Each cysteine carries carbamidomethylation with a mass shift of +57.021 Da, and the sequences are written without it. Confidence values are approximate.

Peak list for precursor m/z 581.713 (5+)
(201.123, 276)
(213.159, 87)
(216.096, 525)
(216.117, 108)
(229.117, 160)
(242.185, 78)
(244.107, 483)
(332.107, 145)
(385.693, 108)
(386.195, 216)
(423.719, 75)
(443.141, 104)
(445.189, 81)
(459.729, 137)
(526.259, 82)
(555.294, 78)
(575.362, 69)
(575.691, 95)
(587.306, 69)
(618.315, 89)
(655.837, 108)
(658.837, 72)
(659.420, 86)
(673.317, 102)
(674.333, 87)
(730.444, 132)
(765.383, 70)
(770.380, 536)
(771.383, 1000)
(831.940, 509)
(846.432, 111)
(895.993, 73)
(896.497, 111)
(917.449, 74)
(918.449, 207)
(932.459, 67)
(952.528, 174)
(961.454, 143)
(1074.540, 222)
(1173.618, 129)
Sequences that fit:
1. SQVETDDLILKPGVVHVIDIDRGEEK (0.90)
Mods: none | Molecular formula: C126H210N34O44 | Theoretical neutral mass: 2903.5240 Da | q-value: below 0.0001 | Observed mass: 2903.529 Da
Ions assigned:
216.10  b2
332.11  TDD internal
423.72  y7(2+)
445.19  y4-NH3
587.31  y10(2+)
618.32  y5
655.84  y11(2+)
831.94  y15(2+)
846.43  y7
895.99  y16(2+)
896.50  y16(2+)+i
952.53  y17(2+)
961.45  y8
1074.54  y9
1173.62  y10

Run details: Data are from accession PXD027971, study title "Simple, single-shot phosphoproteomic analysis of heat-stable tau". Species listed for the study: Macaca mulatta and Rattus norvegicus. The sample: material: dorsolateral prefrontal cortex; time: 19.5 years of age; age group: aged, low tau phosphorylation; extract: heat-stable fraction, total lysate (unenriched). The digesting enzyme was trypsin. Data acquired on Q Exactive.